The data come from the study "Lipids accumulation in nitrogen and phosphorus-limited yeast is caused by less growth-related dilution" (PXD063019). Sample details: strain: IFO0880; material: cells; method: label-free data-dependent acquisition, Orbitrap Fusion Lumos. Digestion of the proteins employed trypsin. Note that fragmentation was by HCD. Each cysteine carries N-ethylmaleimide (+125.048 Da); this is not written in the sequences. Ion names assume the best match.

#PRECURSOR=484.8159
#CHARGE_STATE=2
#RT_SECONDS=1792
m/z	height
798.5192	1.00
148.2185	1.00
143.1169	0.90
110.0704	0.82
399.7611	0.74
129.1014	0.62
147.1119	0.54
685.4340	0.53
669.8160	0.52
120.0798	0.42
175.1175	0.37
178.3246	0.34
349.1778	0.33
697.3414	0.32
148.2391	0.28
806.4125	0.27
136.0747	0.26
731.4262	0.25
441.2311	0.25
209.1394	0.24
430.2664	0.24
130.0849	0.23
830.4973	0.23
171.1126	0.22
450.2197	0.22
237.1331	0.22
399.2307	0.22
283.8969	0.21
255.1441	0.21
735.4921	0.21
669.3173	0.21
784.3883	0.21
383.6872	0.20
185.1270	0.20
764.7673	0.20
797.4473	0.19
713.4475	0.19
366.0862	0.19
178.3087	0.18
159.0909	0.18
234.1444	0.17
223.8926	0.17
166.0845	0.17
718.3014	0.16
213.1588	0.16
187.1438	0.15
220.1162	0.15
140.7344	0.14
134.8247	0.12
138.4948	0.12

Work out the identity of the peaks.
129.1014 y1-H2O, 130.0849 y1-NH3, 143.1169 a2, 147.1119 y1, 171.1126 b2, 234.1444 y2, 399.7611 y7(2+), 430.2664 y4, 685.4340 y6, 735.4921 b7, 798.5192 y7

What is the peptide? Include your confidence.
GIIVRPVSK, probability 0.95

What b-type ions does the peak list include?
b2 and b7.

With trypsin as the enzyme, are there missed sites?
There are none.